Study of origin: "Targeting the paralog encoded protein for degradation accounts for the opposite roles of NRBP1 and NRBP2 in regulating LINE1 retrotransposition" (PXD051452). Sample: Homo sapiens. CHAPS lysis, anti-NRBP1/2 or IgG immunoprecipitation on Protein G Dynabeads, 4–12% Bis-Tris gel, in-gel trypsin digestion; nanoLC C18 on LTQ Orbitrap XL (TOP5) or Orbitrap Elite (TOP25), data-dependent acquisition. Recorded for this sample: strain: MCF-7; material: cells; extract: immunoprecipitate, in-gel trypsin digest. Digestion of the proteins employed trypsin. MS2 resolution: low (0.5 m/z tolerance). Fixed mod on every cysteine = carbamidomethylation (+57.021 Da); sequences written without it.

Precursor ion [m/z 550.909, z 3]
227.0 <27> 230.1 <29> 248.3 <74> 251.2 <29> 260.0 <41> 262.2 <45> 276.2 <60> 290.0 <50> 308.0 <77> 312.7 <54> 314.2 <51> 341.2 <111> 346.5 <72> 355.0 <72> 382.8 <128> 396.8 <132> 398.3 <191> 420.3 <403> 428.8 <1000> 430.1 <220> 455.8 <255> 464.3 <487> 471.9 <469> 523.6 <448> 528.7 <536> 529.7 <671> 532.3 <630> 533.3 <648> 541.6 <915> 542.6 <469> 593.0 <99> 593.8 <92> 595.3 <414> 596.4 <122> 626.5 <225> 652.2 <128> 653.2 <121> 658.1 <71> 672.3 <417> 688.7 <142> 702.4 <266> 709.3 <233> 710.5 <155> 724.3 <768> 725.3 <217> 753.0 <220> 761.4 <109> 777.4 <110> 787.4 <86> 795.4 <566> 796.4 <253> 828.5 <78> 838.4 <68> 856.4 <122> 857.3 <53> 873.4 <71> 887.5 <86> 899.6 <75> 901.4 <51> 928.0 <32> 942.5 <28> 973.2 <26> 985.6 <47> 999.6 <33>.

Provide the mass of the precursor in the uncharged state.
1649.705 Da, found by subtracting 1.00728 from the m/z and multiplying the difference by 3.

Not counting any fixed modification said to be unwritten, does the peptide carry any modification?
Yes. Present: oxidation on M2 and oxidation on M7.

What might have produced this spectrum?
KM(ox)NDFGM(ox)AEEFATK
Match probability: 99%

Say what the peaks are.
595.3: y(5), 724.3: y(6), 795.4: y(7), 398.3: y(7)++, 942.5: y(8), 471.9: y(8)++, 999.6: y(9), 688.7: y(12)++, 276.2: b(2), 652.2: b(5), 709.3: b(6), 856.4: b(7), 428.8: b(7)++, 464.3: b(8)++, 528.7: b(9)++, 702.4: b(12)++, 230.1: y(2)-H2O, 777.4: y(7)-H2O, 838.4: b(7)-H2O, 753.0: b(13)++ or y(13)-H2O++, 596.4: y(5) isotope, 725.3: y(6) isotope, 796.4: y(7) isotope, 857.3: b(7) isotope

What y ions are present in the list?
y5, y6, y7, y8, y9 and y12.

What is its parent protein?
Protein TANC2 (TANC2, Q9HCD6), residues 1303 to 1316.

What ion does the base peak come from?
The ion at m/z 428.8 is b(7)++, corresponding to the first 7 residues (KMNDFGM), charge 2+.